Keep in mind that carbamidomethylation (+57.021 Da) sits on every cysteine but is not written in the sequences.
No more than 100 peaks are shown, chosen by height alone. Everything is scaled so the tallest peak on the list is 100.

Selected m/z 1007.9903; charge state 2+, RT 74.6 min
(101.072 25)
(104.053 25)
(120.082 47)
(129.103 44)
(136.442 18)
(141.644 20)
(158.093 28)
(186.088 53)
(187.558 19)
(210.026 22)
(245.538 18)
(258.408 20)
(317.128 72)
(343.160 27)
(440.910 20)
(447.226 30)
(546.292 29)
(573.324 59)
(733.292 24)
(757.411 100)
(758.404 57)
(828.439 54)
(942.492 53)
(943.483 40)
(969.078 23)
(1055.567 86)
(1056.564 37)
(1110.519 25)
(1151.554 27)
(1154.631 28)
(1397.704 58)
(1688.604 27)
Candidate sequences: {"NAMSDVDQVINAPSPTVEK": "99%"}
Mods: none
Precursor mass error: -0.8 ppm
Matched intensity: 64%
Bonds covered: 10 of 18
Observed mass: 2013.966 Da
Residues whose order the peaks leave open: N1-A2, S4-V6, P13-S14, P15-K19
Annotation:
| m/z | ion |
|---|---|
| 757.411 | y7 |
| 1055.567 | y10 |
| 317.128 | b3 |
| 573.324 | y5 |
| 1397.704 | y13 |
| 828.439 | y8 |
| 186.088 | b2 |
| 942.492 | y9 |
| 129.103 | y1-H2O |
| 1056.564 | y10 isotope |
| 1154.631 | y11 |
| 158.093 | a2 |
| 343.160 | int(VDQ) |
| 101.072 | Imm-Q |
| 104.053 | Imm-M |
| 733.292 | b7 |

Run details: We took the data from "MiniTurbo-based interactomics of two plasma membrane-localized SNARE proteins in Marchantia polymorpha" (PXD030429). The sample was taken from Marchantia polymorpha. Proteolysis: trypsin. The measurements used Q Exactive as the mass spectrometer and HCD for fragmentation.